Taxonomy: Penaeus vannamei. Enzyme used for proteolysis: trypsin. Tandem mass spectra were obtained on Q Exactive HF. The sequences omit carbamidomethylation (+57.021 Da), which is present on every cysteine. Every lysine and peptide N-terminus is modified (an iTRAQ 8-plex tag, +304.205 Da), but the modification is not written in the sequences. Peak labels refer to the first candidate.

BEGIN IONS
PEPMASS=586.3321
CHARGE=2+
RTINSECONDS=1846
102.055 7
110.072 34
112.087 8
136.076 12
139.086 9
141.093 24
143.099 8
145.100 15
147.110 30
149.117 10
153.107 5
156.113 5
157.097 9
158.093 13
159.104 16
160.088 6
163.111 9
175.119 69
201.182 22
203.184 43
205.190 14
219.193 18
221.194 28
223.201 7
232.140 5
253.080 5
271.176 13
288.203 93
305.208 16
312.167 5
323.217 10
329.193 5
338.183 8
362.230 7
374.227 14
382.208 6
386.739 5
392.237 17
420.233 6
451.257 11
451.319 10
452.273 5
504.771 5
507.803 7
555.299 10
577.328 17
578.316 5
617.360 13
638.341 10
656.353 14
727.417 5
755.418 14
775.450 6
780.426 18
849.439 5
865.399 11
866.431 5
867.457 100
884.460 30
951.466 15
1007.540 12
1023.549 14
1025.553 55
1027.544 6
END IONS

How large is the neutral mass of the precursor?
The expression (m/z − 1.00728) × 2 evaluates to 1170.650 Da.

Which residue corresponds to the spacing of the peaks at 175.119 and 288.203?
The gap amounts to 113.084; the matching residue is leucine or isoleucine (L/I) at residue mass 113.084.

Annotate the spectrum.
102.055 = immonium E, 112.087 = immonium R-NH3, 136.076 = immonium Y, 158.093 = y1-NH3, 175.119 = y1, 271.176 = y2-NH3, 288.203 = y2, 382.208 = y6-NH3 2+, 392.237 = b1, 555.299 = b2, 577.328 = precursor-H2O 2+, 617.360 = y5, 638.341 = b3-H2O, 656.353 = b3, 755.418 = b4, 780.426 = y6, 884.460 = b5

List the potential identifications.
- SYTVELR (prob. 99%)

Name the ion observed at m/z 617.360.
Assignment for m/z 617.360: y5, i.e. the last 5 residues (TVELR), charge 1+.

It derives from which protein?
Carboxypeptidase B (Q20AS8), residues 251 to 257 (other genes whose proteins hold it: 1).